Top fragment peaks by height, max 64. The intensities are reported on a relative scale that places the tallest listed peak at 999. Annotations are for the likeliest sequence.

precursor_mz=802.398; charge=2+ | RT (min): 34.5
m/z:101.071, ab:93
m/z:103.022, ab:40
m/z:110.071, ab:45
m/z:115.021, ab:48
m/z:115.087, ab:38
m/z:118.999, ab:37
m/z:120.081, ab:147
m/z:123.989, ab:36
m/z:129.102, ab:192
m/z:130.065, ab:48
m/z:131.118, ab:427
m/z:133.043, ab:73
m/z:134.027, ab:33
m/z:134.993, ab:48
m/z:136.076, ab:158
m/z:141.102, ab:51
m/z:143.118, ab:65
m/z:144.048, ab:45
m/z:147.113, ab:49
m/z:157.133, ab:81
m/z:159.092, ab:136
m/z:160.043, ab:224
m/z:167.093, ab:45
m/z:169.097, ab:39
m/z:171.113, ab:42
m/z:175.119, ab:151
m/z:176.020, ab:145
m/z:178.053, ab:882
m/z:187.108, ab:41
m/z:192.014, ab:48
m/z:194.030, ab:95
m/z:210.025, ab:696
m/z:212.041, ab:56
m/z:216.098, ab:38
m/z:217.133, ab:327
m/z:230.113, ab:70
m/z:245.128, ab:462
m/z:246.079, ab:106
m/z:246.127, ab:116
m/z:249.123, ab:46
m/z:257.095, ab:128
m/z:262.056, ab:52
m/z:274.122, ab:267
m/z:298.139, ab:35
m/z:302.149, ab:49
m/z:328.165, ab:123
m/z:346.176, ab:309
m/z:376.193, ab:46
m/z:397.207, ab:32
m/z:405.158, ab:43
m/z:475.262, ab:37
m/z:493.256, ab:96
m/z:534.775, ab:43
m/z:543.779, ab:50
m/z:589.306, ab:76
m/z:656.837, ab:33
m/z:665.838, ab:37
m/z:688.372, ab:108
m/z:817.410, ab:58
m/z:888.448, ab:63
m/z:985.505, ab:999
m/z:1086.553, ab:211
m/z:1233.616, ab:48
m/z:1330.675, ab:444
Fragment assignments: 175.119 [y1], 376.193 [y3], 475.262 [y4], 589.306 [y5], 688.372 [y6], 817.410 [y7], 888.448 [y8], 985.505 [y9], 493.256 [y9(2+)], 1086.553 [y10], 543.779 [y10(2+)], 1233.616 [y11], 1330.675 [y12], 665.838 [y12(2+)], 274.122 [b2], 534.775 [y10-H2O(2+)], 656.837 [y12-H2O(2+)], 246.127 [a2], 298.139 [int. PAE], 328.165 [int. PFT-H2O], 346.176 [int. PFT], 397.207 [int. PAEV], 405.158 [int. C[+57.0215]PF], 120.081 [immonium F], 133.043 [immonium C(cam)]
Candidates, best first:
#1 LC[+57.0215]PFTPAEVNVSNR	0.99
Modified residues: carbamidomethylation on C2; Chemical formula: C69H110N20O22S; Calculated mass: 1602.7824 Da; Matched intensity: 41%; Bonds covered: 11 of 13; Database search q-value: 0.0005

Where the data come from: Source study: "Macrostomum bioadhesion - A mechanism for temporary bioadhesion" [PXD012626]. The sample was prepared from Macrostomum lignano. Sample details: strain: DV1; material: adhesive footprints. Digested with trypsin. The measurements used Q Exactive as the mass spectrometer and HCD for fragmentation.